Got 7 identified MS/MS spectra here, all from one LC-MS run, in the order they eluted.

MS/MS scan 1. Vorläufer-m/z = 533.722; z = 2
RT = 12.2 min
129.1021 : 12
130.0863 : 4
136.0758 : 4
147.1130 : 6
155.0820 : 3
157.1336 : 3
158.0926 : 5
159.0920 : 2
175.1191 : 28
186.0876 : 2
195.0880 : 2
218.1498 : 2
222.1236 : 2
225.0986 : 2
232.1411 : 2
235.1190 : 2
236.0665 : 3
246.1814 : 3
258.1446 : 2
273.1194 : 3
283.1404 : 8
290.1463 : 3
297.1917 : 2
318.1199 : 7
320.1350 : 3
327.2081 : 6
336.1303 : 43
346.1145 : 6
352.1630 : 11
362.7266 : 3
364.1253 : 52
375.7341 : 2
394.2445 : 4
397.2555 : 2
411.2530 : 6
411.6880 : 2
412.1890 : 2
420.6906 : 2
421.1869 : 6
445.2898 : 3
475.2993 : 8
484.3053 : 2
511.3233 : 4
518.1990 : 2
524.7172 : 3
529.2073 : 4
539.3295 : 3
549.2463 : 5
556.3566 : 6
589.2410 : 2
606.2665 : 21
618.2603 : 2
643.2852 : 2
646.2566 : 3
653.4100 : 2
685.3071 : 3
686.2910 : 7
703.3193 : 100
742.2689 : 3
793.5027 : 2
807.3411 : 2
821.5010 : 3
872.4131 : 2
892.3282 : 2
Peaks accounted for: 175.12 -> y1; 290.15 -> y2; 421.19 -> y3; 549.25 -> y4; 606.27 -> y5; 703.32 -> y6; 352.16 -> y6(2+); 420.69 -> y7(2+); 364.13 -> b3; 518.20 -> b5; 646.26 -> b6; 892.33 -> b8; 158.09 -> y1-17; 273.12 -> y2-17; 589.24 -> y5-17; 685.31 -> y6-18; 686.29 -> y6-17; 411.69 -> y7-18(2+); 346.11 -> b3-18; 336.13 -> a3; 618.26 -> a6; 524.72 -> p-18(2+); 155.08 -> internal PG; 186.09 -> internal GQ; 235.12 -> internal HP; 283.14 -> internal PGQ; 529.21 -> internal PGQMD
Top candidate: [Gln->pyro-Glu]-QDHPGQMDR - almost certain
PTMs: cyclisation to pyroglutamate on the N-terminus
Backbone bonds with an ion: 7 of 8
From protein: E3 ubiquitin-protein ligase RNF213 (RNF213, Q63HN8)
Protein's organism: Homo sapiens

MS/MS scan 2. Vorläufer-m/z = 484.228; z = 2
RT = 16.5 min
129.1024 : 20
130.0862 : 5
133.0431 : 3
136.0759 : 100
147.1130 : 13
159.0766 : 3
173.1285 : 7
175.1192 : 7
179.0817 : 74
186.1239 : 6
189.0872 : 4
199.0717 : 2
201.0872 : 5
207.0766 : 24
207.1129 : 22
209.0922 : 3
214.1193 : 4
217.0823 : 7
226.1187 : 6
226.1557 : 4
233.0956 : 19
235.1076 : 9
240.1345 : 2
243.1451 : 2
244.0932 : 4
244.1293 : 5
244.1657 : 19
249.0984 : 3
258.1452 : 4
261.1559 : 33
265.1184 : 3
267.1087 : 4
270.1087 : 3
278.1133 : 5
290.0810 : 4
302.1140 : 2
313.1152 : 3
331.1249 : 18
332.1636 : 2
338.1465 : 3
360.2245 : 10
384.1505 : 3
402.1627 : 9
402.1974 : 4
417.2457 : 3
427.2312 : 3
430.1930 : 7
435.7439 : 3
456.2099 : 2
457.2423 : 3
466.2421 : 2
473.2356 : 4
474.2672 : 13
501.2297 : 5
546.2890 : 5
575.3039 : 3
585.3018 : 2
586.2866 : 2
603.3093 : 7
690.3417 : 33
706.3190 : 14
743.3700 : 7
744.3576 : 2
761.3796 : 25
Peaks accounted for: 147.11 -> y1; 261.16 -> y2; 360.22 -> y3; 474.27 -> y4; 603.31 -> y5; 690.34 -> y6; 761.38 -> y7; 207.08 -> b1; 278.11 -> b2; 129.10 -> y1-18; 130.09 -> y1-17; 243.15 -> y2-18; 244.13 -> y2-17; 457.24 -> y4-17; 585.30 -> y5-18; 586.29 -> y5-17; 743.37 -> y7-18; 744.36 -> y7-17; 179.08 -> a1; 159.08 -> internal AS; 186.12 -> internal NV-28; 189.09 -> internal SE-28; 199.07 -> internal SE-18; 214.12 -> internal NV; 217.08 -> internal SE; 244.09 -> internal EN; 313.12 -> internal SEN-18; 331.12 -> internal SEN; 402.16 -> internal ASEN; 430.19 -> internal SENV; 136.08 -> imm Y
Top candidate: [Carbamyl]-YASENVNK - almost certain
PTMs: carbamylation on the N-terminus
Backbone bonds with an ion: 7 of 7

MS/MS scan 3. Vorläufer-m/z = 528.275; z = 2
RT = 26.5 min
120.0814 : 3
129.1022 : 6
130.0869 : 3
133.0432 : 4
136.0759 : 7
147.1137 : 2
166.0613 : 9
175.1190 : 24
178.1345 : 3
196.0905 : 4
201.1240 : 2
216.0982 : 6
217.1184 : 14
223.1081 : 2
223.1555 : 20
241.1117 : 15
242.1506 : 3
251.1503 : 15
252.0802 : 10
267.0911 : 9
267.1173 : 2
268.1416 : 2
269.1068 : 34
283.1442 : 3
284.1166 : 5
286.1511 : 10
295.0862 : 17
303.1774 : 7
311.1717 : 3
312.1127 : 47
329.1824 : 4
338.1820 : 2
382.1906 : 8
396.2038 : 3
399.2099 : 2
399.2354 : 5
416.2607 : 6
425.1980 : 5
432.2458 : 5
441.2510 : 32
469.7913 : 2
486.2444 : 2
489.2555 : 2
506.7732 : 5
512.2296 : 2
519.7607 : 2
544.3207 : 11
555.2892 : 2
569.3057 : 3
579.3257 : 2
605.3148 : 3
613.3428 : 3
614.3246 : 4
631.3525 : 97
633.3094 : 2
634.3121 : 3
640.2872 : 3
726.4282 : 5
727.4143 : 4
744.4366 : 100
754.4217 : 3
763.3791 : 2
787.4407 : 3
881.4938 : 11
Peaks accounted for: 175.12 -> y1; 303.18 -> y2; 416.26 -> y3; 544.32 -> y4; 631.35 -> y5; 744.44 -> y6; 881.49 -> y7; 441.25 -> y7(2+); 312.11 -> b2; 425.20 -> b3; 512.23 -> b4; 640.29 -> b5; 286.15 -> y2-17; 399.24 -> y3-17; 613.34 -> y5-18; 614.32 -> y5-17; 726.43 -> y6-18; 727.41 -> y6-17; 432.25 -> y7-18(2+); 284.12 -> a2; 519.76 -> p-17(2+); 201.12 -> internal LS; 216.10 -> internal SQ; 223.16 -> internal HL-28; 242.15 -> internal QI; 251.15 -> internal HL; 311.17 -> internal LSQ-18; 329.18 -> internal LSQ; 338.18 -> internal HLS
Top candidate: [Carbamyl]-MHLSQIQR - almost certain
PTMs: carbamylation on the N-terminus
Backbone bonds with an ion: 7 of 7
From protein: Eukaryotic translation initiation factor 3 subunit A (EIF3A, Q14152)
Protein's organism: Homo sapiens

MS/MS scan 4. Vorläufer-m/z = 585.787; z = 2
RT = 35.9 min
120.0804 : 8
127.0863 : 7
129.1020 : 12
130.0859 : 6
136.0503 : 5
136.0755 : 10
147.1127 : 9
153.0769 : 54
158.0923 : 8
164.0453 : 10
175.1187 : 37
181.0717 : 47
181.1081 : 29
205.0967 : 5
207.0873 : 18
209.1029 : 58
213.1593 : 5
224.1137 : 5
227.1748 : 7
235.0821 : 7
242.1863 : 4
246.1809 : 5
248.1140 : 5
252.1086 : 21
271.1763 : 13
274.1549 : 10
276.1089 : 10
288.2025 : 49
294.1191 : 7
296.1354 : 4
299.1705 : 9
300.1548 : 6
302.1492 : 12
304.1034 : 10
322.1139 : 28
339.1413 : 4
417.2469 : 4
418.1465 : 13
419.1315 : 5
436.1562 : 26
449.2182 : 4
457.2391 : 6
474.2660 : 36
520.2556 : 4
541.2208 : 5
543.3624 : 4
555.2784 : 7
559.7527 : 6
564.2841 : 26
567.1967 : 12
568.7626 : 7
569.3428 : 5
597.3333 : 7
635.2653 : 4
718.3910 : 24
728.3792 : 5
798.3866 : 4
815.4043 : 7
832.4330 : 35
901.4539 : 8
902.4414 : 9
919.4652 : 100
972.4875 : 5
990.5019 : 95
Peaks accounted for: 175.12 -> y1; 288.20 -> y2; 417.25 -> y3; 474.27 -> y4; 718.39 -> y6; 832.43 -> y7; 919.47 -> y8; 990.50 -> y9; 181.07 -> b1; 252.11 -> b2; 339.14 -> b3; 158.09 -> y1-17; 271.18 -> y2-17; 457.24 -> y4-17; 569.34 -> y5-18; 815.40 -> y7-17; 901.45 -> y8-18; 902.44 -> y8-17; 972.49 -> y9-18; 436.16 -> b4-17; 567.20 -> b5-17; 153.08 -> a1; 224.11 -> a2; 300.15 -> internal LGE
Top candidate: [Carbamyl]-HASNMLGELR - almost certain
PTMs: carbamylation on the N-terminus
Backbone bonds with an ion: 8 of 9
From protein: Vacuolar protein sorting-associated protein 35 (VPS35, Q96QK1)
Protein's organism: Homo sapiens

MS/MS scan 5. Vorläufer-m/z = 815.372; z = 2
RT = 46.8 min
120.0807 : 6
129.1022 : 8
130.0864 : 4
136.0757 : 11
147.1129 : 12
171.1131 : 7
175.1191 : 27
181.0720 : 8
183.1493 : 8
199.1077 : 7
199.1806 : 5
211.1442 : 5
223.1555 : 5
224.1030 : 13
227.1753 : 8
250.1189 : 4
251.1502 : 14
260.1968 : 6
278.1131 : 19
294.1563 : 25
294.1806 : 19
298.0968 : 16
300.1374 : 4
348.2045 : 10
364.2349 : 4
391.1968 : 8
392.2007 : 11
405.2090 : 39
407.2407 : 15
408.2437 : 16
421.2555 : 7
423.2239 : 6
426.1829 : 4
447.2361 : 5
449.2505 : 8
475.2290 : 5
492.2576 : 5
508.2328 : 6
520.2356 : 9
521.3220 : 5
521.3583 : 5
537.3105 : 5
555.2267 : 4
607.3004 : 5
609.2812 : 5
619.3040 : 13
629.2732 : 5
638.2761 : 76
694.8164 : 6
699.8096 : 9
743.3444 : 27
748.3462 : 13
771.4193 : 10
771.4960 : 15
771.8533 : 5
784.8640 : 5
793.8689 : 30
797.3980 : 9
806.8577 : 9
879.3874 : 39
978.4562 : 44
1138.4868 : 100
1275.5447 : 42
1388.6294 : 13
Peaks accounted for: 175.12 -> y1; 405.21 -> y3; 520.24 -> y4; 619.30 -> y5; 748.35 -> y6; 879.39 -> y7; 978.46 -> y8; 1138.49 -> y9; 1275.54 -> y10; 638.28 -> y10(2+); 1388.63 -> y11; 694.82 -> y11(2+); 743.34 -> y12(2+); 492.26 -> b4; 629.27 -> y10-18(2+); 224.10 -> b2-18; 806.86 -> p-17(2+); 183.15 -> internal PL-28; 211.14 -> internal PL; 223.16 -> internal LH-28; 251.15 -> internal LH; 298.10 -> internal HC[Carbamidomethyl]; 348.20 -> internal PLH; 508.23 -> internal PLHC[Carbamidomethyl]; 607.30 -> internal PLHC[Carbamidomethyl]V
Top candidate: [Carbamyl]-TPLHC[Carbamidomethyl]VMEVDTER - almost certain
PTMs: carbamylation on the N-terminus and carbamidomethylation on C5
Backbone bonds with an ion: 11 of 12
From protein: ATP-binding cassette sub-family F member 2 (ABCF2, Q9UG63)
Protein's organism: Homo sapiens

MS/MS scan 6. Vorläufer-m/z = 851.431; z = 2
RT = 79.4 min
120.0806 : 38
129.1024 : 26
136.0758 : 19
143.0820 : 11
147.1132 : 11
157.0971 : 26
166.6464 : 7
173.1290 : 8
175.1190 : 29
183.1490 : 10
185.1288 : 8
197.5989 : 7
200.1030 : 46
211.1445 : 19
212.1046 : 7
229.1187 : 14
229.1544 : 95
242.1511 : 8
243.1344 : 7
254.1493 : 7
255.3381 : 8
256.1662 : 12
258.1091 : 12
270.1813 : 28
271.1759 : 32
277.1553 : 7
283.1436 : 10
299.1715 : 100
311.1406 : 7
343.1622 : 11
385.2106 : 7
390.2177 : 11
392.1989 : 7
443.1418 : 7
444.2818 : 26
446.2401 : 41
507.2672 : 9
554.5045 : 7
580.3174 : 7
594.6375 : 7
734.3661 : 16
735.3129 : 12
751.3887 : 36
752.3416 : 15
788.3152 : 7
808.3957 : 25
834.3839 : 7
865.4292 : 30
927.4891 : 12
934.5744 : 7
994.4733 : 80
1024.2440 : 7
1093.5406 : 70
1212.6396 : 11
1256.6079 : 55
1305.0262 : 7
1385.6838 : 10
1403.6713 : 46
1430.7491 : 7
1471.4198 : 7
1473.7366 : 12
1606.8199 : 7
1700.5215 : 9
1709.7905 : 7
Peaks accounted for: 175.12 -> y1; 507.27 -> y4; 751.39 -> y6; 865.43 -> y7; 994.47 -> y8; 1093.54 -> y9; 1256.61 -> y10; 1403.67 -> y11; 143.08 -> b1; 200.10 -> b2; 299.17 -> b3; 446.24 -> b4; 734.37 -> y6-17; 271.18 -> a3; 129.10 -> internal GV-28; 157.10 -> internal GV; 212.10 -> internal NP; 229.12 -> internal VE; 283.14 -> internal FY-28; 311.14 -> internal FY; 343.16 -> internal VEN; 392.20 -> internal PFF; 120.08 -> imm F; 136.08 -> imm Y
Top candidate: [Carbamyl]-VGVFYVENPFFGQR - highly likely
PTMs: carbamylation on the N-terminus
Backbone bonds with an ion: 10 of 13
From protein: Protein-arginine deiminase type-2 (PADI2, Q9Y2J8)
Protein's organism: Homo sapiens

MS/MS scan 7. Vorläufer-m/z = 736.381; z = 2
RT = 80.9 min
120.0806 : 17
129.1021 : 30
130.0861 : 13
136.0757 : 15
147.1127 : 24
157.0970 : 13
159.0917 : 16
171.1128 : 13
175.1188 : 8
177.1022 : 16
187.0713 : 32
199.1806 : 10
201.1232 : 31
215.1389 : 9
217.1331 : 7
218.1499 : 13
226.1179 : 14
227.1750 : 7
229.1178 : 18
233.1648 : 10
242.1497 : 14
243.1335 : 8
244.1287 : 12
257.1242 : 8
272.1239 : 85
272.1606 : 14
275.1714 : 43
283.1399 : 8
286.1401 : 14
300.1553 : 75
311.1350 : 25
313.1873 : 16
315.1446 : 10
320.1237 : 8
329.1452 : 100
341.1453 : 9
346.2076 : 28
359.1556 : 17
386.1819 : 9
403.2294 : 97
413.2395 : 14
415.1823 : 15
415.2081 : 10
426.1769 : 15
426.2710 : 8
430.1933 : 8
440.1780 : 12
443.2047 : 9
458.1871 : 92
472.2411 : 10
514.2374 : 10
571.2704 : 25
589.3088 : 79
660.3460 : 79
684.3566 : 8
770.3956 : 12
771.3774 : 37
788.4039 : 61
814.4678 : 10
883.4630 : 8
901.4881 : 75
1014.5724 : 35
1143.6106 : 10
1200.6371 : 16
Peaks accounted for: 147.11 -> y1; 218.15 -> y2; 275.17 -> y3; 346.21 -> y4; 403.23 -> y5; 589.31 -> y6; 660.35 -> y7; 788.40 -> y8; 901.49 -> y9; 1014.57 -> y10; 1143.61 -> y11; 1200.64 -> y12; 272.12 -> b2; 329.15 -> b3; 458.19 -> b4; 571.27 -> b5; 684.36 -> b6; 129.10 -> y1-18; 130.09 -> y1-17; 201.12 -> y2-17; 771.38 -> y8-17; 311.14 -> b3-18; 440.18 -> b4-18; 244.13 -> a2; 430.19 -> a4; 171.11 -> internal LG; 187.07 -> internal GE; 199.18 -> internal LL-28; 215.14 -> internal EL-28; 227.18 -> internal LL; 242.15 -> internal LQ; 243.13 -> internal EL; 257.12 -> internal GAGA; 300.16 -> internal LGE; 313.19 -> internal LQA; 315.14 -> internal AWG; 386.18 -> internal QAW; 413.24 -> internal LGEL; 426.27 -> internal LLQA; 443.20 -> internal QAWG; 159.09 -> imm W
Top candidate: [Carbamyl]-DLGELLQAWGAGAK - almost certain
PTMs: carbamylation on the N-terminus
Backbone bonds with an ion: 12 of 13
From protein: Coiled-coil domain-containing protein 22 (CCDC22, O60826)
Protein's organism: Homo sapiens

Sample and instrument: The sample originates from Homo sapiens. Sample details: clinical group: histologically normal; time: adult; material: monocytes; extract: basic reversed-phase peptide fractionation; method: basic reversed-phase fractionation, LTQ Orbitrap Elite; fraction: 05. Proteins were cut into peptides with trypsin. MS2 fragmentation method: HCD.